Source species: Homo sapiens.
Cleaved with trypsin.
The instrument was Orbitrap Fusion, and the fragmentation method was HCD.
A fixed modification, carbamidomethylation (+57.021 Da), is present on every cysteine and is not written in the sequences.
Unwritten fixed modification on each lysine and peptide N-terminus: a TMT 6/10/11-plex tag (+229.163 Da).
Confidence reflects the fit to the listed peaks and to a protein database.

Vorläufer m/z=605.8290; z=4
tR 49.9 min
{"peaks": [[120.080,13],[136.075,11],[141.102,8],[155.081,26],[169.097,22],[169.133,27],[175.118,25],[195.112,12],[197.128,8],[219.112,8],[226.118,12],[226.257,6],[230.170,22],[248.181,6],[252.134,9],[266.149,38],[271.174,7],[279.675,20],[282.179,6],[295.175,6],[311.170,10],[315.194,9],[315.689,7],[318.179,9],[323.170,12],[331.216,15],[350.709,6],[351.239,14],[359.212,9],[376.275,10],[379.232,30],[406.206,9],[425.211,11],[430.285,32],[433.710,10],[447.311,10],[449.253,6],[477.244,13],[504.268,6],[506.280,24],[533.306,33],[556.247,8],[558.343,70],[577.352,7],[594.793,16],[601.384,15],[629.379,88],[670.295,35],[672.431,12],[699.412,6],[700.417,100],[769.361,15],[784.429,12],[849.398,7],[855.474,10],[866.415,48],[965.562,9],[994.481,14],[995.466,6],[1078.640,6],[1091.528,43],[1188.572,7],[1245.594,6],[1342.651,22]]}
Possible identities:
1. TVQAAPPALPGPPGAPVNMYSR, probability 99%
Molecular formula: C106[13C]4H175N28[15N]O30S | Precursor error: -0.7 ppm | Explained intensity: 80% | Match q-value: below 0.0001 | Protein: Protein transport protein Sec16A (SEC16A, O15027) | Residues: 2163-2184 | Species: Homo sapiens | Stretches of unproven order: P6-A8, G14-A15, Y20-S21
Peak annotations:
Y immonium	136.075
AP-CO internal	141.102
PG internal	155.081
AP internal	169.097
PV-CO internal	169.133
y1	175.118
PP internal	195.112
PV internal	197.128
PGA internal	226.118
cleaved tag	230.170
PGP internal	252.134
APP internal	266.149
PAL internal	282.179
PVN internal	311.170
PPGA internal	323.170
b1	331.216
PPAL internal	379.232
PGPPG internal	406.206
y3	425.211
b2	430.285
y7++	433.710
PGPPGA internal	477.244
PPALPG internal	533.306
y4	556.247
b3	558.343
y11++	594.793
a4	601.384
b4	629.379
y5	670.295
b5	700.417
y6	769.361
y7-NH3	849.398
y7	866.415
b8	965.562
y9	994.481
b9	1078.640
y10	1091.528
y11	1188.572
y12	1245.594
y13	1342.651